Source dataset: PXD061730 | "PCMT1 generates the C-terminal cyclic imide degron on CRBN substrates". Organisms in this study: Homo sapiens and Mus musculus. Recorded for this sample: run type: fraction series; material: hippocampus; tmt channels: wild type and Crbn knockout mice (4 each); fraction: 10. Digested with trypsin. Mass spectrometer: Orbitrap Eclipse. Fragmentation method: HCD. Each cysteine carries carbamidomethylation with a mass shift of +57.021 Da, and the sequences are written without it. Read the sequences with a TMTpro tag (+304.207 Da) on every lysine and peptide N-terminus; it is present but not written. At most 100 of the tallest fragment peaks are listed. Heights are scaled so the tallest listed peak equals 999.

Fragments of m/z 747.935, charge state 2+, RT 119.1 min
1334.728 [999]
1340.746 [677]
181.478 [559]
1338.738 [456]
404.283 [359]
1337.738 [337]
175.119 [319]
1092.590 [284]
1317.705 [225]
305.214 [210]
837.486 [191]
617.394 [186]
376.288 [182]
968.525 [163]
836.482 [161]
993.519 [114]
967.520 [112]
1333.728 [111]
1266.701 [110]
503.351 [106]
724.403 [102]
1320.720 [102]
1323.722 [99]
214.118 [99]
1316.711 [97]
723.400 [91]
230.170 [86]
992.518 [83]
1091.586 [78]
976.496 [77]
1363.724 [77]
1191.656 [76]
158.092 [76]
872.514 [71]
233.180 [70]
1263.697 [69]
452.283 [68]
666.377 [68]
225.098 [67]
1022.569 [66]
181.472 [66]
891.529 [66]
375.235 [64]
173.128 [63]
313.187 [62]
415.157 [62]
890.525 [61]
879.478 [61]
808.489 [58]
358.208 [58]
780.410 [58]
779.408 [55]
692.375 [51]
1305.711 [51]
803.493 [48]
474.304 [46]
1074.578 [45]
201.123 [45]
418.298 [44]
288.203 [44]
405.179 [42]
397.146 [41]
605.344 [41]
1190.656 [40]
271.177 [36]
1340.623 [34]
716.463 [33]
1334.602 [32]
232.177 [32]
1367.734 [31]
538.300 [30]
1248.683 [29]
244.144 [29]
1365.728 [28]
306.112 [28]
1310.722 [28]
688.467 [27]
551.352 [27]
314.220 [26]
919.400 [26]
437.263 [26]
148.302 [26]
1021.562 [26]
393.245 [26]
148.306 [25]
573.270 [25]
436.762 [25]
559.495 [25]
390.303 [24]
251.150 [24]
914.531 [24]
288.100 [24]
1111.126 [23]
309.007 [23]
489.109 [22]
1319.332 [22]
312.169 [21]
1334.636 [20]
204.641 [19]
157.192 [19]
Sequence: VVNVSSMVSLR 99%
Mods: only the fixed ones
Molecular formula: C58[13C]7H116N16[15N]2O19S
Theoretical neutral mass: 1493.8560 Da
Explained intensity: 26%
Source protein: Carbonyl reductase [NADPH] 1 (Cbr1, P48758)
Location: 135-145
Taxon: Mus musculus
Residues whose order the peaks leave open: none
Peak assignments: {"y1-17": 158.092, "y1": 175.119, "y2-17": 271.177, "int(SSM-18)": 288.100, "y2": 288.203, "cleaved tag": 305.214, "int(SSM)": 306.112, "int(VNV)": 313.187, "y3-17": 358.208, "y3": 375.235, "a1": 376.288, "b1": 404.283, "int(VSSM)": 405.179, "y4": 474.304, "b2": 503.351, "y5": 605.344, "b3": 617.394, "a4": 688.467, "y6": 692.375, "b4": 716.463, "y7": 779.408, "b5": 803.493, "b6-18": 872.514, "b6": 890.525, "b6 M+1": 891.529, "y9": 992.518, "b7": 1021.562, "y10": 1091.586}